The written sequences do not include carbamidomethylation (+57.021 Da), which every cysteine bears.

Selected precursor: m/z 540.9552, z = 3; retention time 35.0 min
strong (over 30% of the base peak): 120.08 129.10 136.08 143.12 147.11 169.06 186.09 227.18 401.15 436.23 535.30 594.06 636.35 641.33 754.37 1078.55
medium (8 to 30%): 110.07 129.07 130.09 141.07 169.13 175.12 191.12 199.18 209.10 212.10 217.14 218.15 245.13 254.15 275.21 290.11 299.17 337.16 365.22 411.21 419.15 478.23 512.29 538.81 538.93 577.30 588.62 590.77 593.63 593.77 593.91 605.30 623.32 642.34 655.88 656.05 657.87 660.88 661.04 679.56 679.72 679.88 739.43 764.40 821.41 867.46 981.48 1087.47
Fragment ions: {"y1 +K": 147.11, "y2 +K": 275.21, "y7": 754.37, "y8 +I": 867.46, "y10 +PN": 1078.55, "y11^2 +M": 605.30, "b2 +GQ": 186.09, "b3 +I": 299.17, "y1-H2O": 129.10, "y1-NH3": 130.09, "b2-NH3": 169.06, "b6-NH3": 623.32, "Imm-Y": 136.08}
Candidate: GQILMPNIGYGSN[+0.9840]KK
Confidence in the match: 85%
Mods: deamidation on N13; Precursor mass error: +5.9 ppm; Explained intensity: 32%; Cleavages seen: 8 of 14; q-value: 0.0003; Protein's organism: Homo sapiens; Order not shown by the fragments: G1-Q2, P6-N7, G9-N13

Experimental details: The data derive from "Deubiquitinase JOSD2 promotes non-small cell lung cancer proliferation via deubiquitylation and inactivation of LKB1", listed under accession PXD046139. The analysed material came from Homo sapiens. The study asks how the deubiquitinase JOSD2 promotes non-small cell lung cancer growth, and it identifies LKB1 as a substrate whose kinase activity JOSD2 suppresses. Sample details: material: cell lysate affinity pull-down. Protein cleavage by trypsin. MS/MS on Q Exactive Plus, fragmentation by HCD.